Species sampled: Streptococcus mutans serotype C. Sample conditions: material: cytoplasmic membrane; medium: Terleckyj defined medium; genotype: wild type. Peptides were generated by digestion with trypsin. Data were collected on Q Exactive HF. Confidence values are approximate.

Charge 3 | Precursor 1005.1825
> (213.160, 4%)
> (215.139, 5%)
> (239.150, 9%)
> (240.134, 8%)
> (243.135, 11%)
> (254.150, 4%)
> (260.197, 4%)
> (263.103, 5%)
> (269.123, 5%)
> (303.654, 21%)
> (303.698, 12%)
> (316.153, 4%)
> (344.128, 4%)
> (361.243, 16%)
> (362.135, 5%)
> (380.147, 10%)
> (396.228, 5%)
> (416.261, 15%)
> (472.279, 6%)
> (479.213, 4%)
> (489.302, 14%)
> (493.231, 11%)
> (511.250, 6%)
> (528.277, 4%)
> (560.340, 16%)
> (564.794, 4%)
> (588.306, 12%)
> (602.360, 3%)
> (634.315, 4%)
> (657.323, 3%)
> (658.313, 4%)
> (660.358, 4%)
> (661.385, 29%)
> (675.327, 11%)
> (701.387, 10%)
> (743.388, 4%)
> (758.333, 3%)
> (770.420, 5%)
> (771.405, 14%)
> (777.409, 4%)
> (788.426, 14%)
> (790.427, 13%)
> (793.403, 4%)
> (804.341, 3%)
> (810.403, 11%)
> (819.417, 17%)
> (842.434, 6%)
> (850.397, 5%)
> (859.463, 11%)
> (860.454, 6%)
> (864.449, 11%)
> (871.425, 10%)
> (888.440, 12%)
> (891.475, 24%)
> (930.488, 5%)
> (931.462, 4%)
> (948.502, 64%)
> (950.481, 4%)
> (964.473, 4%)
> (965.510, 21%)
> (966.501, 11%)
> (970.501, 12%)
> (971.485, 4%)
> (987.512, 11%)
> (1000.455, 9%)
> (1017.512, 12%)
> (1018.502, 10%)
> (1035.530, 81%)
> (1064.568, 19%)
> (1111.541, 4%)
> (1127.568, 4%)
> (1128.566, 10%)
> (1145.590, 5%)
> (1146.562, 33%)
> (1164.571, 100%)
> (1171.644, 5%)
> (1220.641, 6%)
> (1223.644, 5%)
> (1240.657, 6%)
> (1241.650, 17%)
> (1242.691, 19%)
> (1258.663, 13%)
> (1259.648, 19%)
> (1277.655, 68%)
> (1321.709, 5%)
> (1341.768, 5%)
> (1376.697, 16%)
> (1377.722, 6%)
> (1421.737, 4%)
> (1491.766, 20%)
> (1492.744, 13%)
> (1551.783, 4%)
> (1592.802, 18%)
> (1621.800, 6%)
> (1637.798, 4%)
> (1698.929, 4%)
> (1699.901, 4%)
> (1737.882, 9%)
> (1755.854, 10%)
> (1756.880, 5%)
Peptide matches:
  QKGVDFLAQGTLYTDVIESGTETAQTIK: high, 99%
Elemental formula: C132H213N33O47 | Share of listed intensity explained: 70% | Source protein: GMP synthase [glutamine-hydrolyzing] (guaA, Q8DU81) | Position in protein: 321-348 | Order not shown by the fragments: Q1-D5, F6-L7, G10-T11, I27-K28
Interpreted peaks: {"VI internal": 213.160, "TL internal": 215.139, "b2-H2O": 239.150, "b2-NH3": 240.134, "IE internal": 243.135, "y2": 260.197, "DF internal": 263.103, "y3": 361.243, "YTD-H2O internal": 362.135, "YTD internal": 380.147, "b4-NH3": 396.228, "y4-NH3": 472.279, "YTDV internal": 479.213, "y4": 489.302, "LYTD internal": 493.231, "b5-NH3": 511.250, "b5": 528.277, "y5": 560.340, "b11-NH3^2+": 564.794, "b6-NH3": 658.313, "y6": 661.385, "b7-H2O": 770.420, "b7-NH3": 771.405, "b7": 788.426, "y7": 790.427, "b15-H2O^2+": 810.403, "b15^2+": 819.417, "b8-NH3": 842.434, "b8": 859.463, "y8": 891.475, "y9-H2O": 930.488, "y9-NH3": 931.462, "y9": 948.502, "b9-NH3": 970.501, "b9": 987.512, "y10-H2O": 1017.512, "y10-NH3": 1018.502, "y10": 1035.530, "b11-H2O": 1127.568, "b11-NH3": 1128.566, "b11": 1145.590, "y11-H2O": 1146.562, "y11": 1164.571, "b12-H2O": 1240.657, "b12-NH3": 1241.650, "b12": 1258.663, "y12-H2O": 1259.648, "y12": 1277.655, "b13": 1421.737, "y14": 1491.766, "y15": 1592.802, "b15": 1637.798, "y16": 1755.854}
Looks chimeric with: KQIENFQPNFDVTETGVVTYIGDGIAR [z=3] - y4 416.261, y6 588.306, y7 701.387, y10 1064.568, y13 1321.709